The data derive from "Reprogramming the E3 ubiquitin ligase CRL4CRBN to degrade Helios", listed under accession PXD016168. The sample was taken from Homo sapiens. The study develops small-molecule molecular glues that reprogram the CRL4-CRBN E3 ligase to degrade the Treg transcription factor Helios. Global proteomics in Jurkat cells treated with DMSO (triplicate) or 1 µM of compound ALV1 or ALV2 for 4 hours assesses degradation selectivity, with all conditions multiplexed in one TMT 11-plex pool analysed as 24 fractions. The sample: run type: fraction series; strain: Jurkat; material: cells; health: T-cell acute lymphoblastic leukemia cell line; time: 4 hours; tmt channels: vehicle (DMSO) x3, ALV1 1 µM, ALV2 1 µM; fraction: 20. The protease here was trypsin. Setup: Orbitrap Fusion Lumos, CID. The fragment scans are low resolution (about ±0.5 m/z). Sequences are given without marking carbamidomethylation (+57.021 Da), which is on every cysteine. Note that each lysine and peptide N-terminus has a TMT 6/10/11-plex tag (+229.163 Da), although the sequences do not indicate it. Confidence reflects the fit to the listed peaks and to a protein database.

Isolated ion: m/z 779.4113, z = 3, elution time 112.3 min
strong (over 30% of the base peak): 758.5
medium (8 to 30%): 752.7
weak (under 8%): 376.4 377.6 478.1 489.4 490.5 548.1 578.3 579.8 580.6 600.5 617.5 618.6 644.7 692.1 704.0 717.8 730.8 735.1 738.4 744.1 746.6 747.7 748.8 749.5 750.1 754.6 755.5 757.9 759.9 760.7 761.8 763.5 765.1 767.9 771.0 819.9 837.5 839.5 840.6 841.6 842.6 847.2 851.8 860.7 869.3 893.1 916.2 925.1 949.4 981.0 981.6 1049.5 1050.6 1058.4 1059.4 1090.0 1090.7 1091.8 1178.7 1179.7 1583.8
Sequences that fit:
#1 SFNCTPIEGM[Oxidation]LSHQLK (confidence 0.99)
Error: +2.2 ppm; Bond coverage: 7 of 15; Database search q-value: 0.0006; Source protein: Proliferation-associated protein 2G4 (PA2G4, Q9UQ80)
Peak labels:
376.4 y1+
489.4 y2+
490.5 y2+ M+1
617.5 y3+
749.5 y11++
754.6 y4+
755.5 y4+ M+1
839.5 b5+
840.6 b5+ M+1
841.6 y5+
860.7 b13++
1178.7 b8+